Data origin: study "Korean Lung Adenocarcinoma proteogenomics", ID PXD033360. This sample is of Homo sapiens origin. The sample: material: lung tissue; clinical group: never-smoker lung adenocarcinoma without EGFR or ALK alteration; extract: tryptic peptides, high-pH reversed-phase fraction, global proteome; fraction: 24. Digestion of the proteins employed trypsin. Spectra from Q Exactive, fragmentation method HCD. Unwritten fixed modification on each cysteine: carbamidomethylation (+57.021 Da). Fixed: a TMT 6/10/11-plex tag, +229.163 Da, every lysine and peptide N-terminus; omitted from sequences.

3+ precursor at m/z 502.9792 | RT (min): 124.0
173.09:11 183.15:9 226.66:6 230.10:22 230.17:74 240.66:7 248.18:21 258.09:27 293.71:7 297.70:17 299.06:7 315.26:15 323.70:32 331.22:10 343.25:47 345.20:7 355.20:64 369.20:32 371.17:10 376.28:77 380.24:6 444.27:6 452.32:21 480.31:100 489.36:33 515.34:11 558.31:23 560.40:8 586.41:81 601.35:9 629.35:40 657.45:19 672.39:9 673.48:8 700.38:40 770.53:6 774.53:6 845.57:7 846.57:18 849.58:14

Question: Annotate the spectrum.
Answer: 376.28 -> y1 +K | 489.36 -> y2 +I | 586.41 -> y3 +P | 293.71 -> y3^2 | 657.45 -> y4 +A | 770.53 -> y5 +L | 343.25 -> b1 +L | 480.31 -> b2 +H | 240.66 -> b2^2 | 369.20 -> b4^2 +PC | 315.26 -> a1 | 452.32 -> a2 | 230.10 -> internal PC-CO | 258.09 -> internal PC | 371.17 -> internal PCL | 230.17 -> intact tag

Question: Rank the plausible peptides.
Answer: LHPCLAPIK (high)

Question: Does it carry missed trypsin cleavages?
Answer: None.

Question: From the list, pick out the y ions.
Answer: y1, y2, y3, y4 and y5.

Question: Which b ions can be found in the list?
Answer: b1, b2 and b4.